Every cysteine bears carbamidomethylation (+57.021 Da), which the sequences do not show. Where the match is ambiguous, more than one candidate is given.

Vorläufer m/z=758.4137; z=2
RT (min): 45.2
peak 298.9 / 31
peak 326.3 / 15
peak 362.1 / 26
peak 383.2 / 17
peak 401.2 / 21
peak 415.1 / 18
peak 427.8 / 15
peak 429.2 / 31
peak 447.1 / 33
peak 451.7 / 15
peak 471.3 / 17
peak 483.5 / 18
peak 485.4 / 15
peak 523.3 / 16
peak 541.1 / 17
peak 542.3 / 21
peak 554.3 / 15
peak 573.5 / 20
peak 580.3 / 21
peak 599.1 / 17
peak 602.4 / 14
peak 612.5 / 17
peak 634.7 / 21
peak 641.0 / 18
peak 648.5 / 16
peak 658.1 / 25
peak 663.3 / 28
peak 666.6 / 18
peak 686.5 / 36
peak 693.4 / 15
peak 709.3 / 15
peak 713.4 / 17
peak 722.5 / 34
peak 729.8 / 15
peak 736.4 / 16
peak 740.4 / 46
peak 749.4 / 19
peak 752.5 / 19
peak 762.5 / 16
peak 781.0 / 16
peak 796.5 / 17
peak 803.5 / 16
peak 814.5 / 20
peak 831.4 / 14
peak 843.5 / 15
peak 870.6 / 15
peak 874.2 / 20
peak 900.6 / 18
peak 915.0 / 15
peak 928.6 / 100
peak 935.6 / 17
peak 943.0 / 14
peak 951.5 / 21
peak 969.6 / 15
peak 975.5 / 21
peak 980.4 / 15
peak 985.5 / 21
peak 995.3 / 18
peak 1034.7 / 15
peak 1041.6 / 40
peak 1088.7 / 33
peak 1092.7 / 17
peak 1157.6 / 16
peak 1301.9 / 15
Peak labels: 573.5: y(5), 686.5: y(6) +I, 814.5: y(7) +Q, 928.6: y(8) +N, 1041.6: y(9) +I, 362.1: b(3) +MDD, 1157.6: b(10), 796.5: y(7)-H2O, 749.4: precursor-H2O++
First choice: MDDLINQILTLAR (confidence 99%)
Mods: none | Monoisotopic mass: 1514.8127 Da | Error: +0.1 ppm | Intensity explained: 22% | Backbone bonds with an ion: 7 of 12 | Observed mass: 1514.813 Da | Stretches of unproven order: M1-D3, L9-T10, L11-R13

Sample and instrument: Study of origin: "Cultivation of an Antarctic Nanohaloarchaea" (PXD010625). Sample conditions: run type: fraction series; organism: Candidatus Nanohaloarchaeum antarcticus with Halorubrum lacusprofundi (enrichment co-culture); material: cells (whole cell protein extract); extract: SDS-PAGE gel slice, in-gel trypsin digest; fraction: gel slice 95-175 kDa. Enzyme: trypsin. Acquisition was done on Orbitrap Fusion Lumos. Expect fragment mass errors of up to 0.5 m/z.